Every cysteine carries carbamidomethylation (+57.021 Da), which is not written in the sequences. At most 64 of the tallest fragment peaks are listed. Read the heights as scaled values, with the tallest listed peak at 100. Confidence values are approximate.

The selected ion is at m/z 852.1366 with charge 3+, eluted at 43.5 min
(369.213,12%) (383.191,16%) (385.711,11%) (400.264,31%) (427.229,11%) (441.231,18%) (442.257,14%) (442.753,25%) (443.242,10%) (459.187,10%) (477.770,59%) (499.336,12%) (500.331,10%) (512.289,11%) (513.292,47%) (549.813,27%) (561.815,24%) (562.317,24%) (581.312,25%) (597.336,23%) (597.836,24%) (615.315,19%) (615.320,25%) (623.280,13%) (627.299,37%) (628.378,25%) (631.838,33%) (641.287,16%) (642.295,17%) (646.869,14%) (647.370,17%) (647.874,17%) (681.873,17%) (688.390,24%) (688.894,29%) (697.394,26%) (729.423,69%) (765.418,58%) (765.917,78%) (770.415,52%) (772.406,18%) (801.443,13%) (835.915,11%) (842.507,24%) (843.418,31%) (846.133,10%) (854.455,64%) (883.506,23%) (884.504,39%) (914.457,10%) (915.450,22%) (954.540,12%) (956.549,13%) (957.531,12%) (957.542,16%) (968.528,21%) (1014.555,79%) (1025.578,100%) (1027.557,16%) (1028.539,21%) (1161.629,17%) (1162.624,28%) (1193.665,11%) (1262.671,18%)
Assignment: RLDYPALVAPPVTFGDITEVPKR
Confidence: 85%
Close rivals: anything else, probability 15%
PTMs: none; Molecular formula: C118H188N30O33; Cleavages seen: 10 of 22; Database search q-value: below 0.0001; Measured neutral mass: 2553.388 Da
Fragment annotation: 1014.555 is y9; 729.423 is y6; 631.838 is y11^2; 400.264 is y3; 688.894 is b13-18^2 iso1; 697.394 is b13^2; 581.312 is y10^2; 628.378 is y5; 597.836 is b11^2 iso1; 842.507 is y7; 688.390 is b13-18^2; 597.336 is b11^2; 1028.539 is b19^2; 1262.671 is y11; 1161.629 is y10; 647.874 is b12^2 iso2; 647.370 is b12^2 iso1; 646.869 is b12^2; 499.336 is y4; 957.531 is y8; 1193.665 is b11; 846.133 is parent-18^3

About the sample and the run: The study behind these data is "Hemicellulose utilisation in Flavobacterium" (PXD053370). The analysed material came from Flavobacterium sp. F52. Recorded for this sample: strain: DSM2064 (UW101); material: whole cells; medium: minimal A medium with glucose. The protease here was trypsin. MS/MS acquired on Orbitrap Fusion.